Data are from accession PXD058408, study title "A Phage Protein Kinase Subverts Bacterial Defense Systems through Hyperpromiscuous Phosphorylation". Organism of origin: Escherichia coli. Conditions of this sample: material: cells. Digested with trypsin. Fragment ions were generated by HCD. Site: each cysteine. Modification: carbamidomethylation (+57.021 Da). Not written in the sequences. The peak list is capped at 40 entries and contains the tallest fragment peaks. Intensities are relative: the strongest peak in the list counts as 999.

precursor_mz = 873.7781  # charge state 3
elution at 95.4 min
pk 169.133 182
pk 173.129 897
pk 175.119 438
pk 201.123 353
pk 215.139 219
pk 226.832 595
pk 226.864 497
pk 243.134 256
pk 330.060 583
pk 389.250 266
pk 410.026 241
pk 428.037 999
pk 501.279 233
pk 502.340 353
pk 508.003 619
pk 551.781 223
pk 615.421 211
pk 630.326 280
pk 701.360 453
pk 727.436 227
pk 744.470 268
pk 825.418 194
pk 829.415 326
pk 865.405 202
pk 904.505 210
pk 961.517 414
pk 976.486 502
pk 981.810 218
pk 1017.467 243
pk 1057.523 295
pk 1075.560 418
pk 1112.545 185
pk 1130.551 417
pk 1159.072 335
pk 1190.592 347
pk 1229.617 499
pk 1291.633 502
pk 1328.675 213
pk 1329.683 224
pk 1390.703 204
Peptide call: SLSAQYEHTIVVTDNGCEILTLR (99%)
Modifications: only the fixed ones
Formula: C112H183N31O39S
Calculated mass: 2618.3010 Da
Precursor mass error: +4.4 ppm
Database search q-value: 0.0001
Protein's organism: Escherichia coli
Observed mass: 2618.312 Da
Peak identities:
- 173.129: a2
- 175.119: y1
- 201.123: b2
- 215.139: internal-TI
- 243.134: internal-EI
- 389.250: y3
- 502.340: y4
- 615.421: y5
- 727.436: y6-NH3
- 744.470: y6
- 904.505: y7
- 961.517: y8
- 976.486: y17-H2O++
- 1017.467: b9
- 1075.560: y9
- 1112.545: b10-H2O
- 1130.551: b10
- 1190.592: y10
- 1229.617: b11
- 1291.633: y11
- 1328.675: b12
- 1329.683: b12 M+1
- 1390.703: y12